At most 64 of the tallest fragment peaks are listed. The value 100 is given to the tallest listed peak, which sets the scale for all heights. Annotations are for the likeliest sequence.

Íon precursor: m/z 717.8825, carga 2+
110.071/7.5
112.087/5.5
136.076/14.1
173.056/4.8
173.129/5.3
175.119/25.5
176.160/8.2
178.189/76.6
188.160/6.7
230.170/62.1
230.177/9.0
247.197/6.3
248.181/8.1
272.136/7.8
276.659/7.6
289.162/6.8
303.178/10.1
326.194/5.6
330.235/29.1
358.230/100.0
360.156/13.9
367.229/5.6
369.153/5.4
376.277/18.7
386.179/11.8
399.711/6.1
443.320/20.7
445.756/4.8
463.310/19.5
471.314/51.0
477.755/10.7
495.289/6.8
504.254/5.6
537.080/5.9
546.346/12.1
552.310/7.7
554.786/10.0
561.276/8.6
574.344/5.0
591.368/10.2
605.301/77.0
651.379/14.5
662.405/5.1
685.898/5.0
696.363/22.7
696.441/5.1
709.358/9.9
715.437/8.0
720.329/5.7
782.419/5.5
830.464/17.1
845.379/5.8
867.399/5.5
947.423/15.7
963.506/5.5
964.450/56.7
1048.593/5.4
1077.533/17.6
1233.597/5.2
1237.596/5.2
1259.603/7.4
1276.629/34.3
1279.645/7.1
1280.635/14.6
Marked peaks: y1 +R (175.119), y2 +N (289.162), y4 +TN (504.254), y5 +T (605.301), y6 +D (720.329), y7 +F (867.399), y8 +P (964.450), y9 +I (1077.533), b1 +[TMT6plex]-Q (358.230), b2 +I (471.314), b4 +PF (715.437), b5 +D (830.464), y2-NH3 (272.136), y3-NH3 (386.179), y8-NH3 (947.423), a1 (330.235), a2 (443.320), internal PFD (360.156), imm R-NH3 (112.087), cleaved tag (230.170)
Hits:
  [TMT6plex]-QIPFDTTNNR (high, 99%)
Explained intensity: 54%
Bonds covered: 8 of 9
Order not fixed by the main ion series: T7-N8

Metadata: Material from Homo sapiens was analysed. The protease here was trypsin. The mass spectrometer used was Q Exactive, with HCD as the fragmentation method.